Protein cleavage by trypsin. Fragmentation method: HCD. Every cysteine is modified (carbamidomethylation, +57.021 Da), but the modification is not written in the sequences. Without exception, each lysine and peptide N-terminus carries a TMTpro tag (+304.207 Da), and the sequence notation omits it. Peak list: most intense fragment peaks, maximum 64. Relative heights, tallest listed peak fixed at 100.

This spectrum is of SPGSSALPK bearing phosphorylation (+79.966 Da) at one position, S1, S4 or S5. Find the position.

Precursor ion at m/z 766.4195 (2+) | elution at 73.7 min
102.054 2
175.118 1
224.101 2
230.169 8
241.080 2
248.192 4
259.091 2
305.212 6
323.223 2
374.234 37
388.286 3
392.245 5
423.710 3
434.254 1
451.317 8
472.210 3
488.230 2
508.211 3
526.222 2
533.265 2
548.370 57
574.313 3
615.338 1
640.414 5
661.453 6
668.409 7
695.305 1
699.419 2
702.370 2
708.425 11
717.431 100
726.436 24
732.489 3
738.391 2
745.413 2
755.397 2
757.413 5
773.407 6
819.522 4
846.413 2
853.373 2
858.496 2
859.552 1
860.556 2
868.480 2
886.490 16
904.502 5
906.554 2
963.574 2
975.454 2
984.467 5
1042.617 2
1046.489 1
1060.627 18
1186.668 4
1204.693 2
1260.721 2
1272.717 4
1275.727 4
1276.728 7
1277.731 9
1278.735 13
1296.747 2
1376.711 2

Site: S1. Peptide: S[+79.9663]PGSSALPK. S1 fits b1 at 472.210, y6 at 906.554 and y8 at 1060.627; the alternative, S4, fails to. The fragment evidence, b1 at 472.210, y5 at 819.522 and y8 at 1060.627, agrees with S1 but not with S5.

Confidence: 99%
Peaks accounted for: 451.317 [y1], 548.370 [y2], 661.453 [y3], 732.489 [y4], 819.522 [y5], 906.554 [y6], 963.574 [y7], 1060.627 [y8], 472.210 [b1], 984.467 [b7], 1042.617 [y8-H2O], 615.338 [b4-H3PO4], 695.305 [b4-H2O], 702.370 [b5-H3PO4], 773.407 [b6-H3PO4], 853.373 [b6-H2O], 886.490 [b7-H3PO4], 717.431 [precursor-H3PO4^2], 757.413 [precursor-H2O^2], 305.212 [tag ion]